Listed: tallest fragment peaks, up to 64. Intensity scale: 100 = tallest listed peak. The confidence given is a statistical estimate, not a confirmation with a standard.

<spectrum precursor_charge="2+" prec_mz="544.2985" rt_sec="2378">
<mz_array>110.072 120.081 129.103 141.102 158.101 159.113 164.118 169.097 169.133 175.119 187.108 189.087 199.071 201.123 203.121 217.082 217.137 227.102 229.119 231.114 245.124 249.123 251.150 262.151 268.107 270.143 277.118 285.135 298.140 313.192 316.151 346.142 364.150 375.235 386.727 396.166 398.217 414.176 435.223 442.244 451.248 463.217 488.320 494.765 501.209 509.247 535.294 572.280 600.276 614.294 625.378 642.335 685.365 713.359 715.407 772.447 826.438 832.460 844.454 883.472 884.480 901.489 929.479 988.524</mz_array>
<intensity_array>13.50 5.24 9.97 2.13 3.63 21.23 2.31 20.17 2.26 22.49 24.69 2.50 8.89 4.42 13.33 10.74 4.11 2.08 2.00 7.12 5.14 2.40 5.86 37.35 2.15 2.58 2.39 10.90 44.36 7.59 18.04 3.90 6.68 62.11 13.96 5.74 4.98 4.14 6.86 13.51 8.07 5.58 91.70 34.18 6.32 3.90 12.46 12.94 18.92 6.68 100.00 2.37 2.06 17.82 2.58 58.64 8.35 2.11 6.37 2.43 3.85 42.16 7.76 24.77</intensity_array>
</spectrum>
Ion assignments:
175.119: y1
262.151: y2
375.235: y3
488.320: y4
625.378: y5
313.192: y5^2+
772.447: y6
386.727: y6^2+
901.489: y7
451.248: y7^2+
988.524: y8
494.765: y8^2+
187.108: b2
316.151: b3
463.217: b4
600.276: b5
713.359: b6
245.124: y2-NH3
883.472: y7-H2O
442.244: y7-H2O^2+
169.097: b2-H2O
298.140: b3-H2O
159.113: a2
435.223: a4
572.280: a5
685.365: a6
535.294: precursor-H2O^2+
189.087: int. SQ(deam)-CO
199.071: int. SQ(deam)-H2O
201.123: int. LS
217.082: int. SQ(deam)
249.123: int. Q(deam)F-CO
251.150: int. HL
277.118: int. Q(deam)F
285.135: int. FH
346.142: int. SQ(deam)F-H2O
364.150: int. SQ(deam)F
398.217: int. FHL
414.176: int. Q(deam)FH
501.209: int. SQ(deam)FH
110.072: immonium H
120.081: immonium F
Peptide matches:
1. VSQ(deam)FHLLSR (99%)
Theoretical neutral mass: 1086.5822 Da
Bond coverage: 8 of 8
Organism: Homo sapiens
Residues the ladder does not order: none

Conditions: Sample from Homo sapiens. The protease used was trypsin. These are HCD spectra.